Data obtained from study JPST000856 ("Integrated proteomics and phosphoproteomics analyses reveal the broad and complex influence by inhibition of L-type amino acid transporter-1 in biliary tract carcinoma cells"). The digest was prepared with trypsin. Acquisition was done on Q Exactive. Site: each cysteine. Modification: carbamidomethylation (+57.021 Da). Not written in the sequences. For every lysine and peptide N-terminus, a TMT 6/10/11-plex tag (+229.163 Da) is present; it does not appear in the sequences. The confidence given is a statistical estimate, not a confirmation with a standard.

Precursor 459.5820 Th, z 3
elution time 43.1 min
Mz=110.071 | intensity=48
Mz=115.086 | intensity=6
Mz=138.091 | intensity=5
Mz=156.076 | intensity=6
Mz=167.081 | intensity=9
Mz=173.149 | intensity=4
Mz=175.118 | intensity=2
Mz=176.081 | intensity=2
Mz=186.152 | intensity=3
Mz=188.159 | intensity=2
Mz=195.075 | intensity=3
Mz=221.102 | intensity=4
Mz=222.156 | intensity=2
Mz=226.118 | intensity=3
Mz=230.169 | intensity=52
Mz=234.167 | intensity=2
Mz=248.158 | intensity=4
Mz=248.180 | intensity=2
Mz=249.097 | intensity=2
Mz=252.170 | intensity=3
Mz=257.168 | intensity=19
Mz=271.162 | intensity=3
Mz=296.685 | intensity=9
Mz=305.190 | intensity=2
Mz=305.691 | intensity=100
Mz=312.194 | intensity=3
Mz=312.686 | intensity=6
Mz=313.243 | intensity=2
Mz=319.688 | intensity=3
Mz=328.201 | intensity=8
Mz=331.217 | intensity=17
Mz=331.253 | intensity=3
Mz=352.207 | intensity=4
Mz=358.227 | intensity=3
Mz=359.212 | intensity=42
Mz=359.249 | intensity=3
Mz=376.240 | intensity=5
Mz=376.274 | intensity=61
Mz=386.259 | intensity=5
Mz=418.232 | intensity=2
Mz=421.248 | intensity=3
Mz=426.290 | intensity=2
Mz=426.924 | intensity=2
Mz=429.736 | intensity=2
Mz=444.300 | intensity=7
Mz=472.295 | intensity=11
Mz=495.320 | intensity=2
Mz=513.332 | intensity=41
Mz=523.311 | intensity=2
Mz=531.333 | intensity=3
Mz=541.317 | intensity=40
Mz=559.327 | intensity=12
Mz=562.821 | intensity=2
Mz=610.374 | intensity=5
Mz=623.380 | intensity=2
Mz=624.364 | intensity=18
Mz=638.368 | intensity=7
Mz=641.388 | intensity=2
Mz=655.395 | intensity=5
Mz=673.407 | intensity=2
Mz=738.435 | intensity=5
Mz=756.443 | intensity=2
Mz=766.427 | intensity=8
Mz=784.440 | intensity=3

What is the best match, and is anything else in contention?
ELS[Phospho]PQHK
Reliability: firm, 99%

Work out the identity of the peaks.
376.27 is y1; 230.17 is cleaved tag; 110.07 is immonium H; 359.21 is b1; 513.33 is y2; 541.32 is b3-H3PO4; 257.17 is y2^2+; 624.36 is y3-NH3; 331.22 is a1; 472.30 is b2; 766.43 is b5-H3PO4; 638.37 is b4-H3PO4; 444.30 is a2; 312.69 is y3-NH3^2+; 738.44 is y4; 359.25 is y1-NH3; 226.12 is internal PQ; 495.32 is y2-H2O; 623.38 is y3-H2O; 426.92 is precursor-H3PO4^3+; 641.39 is y3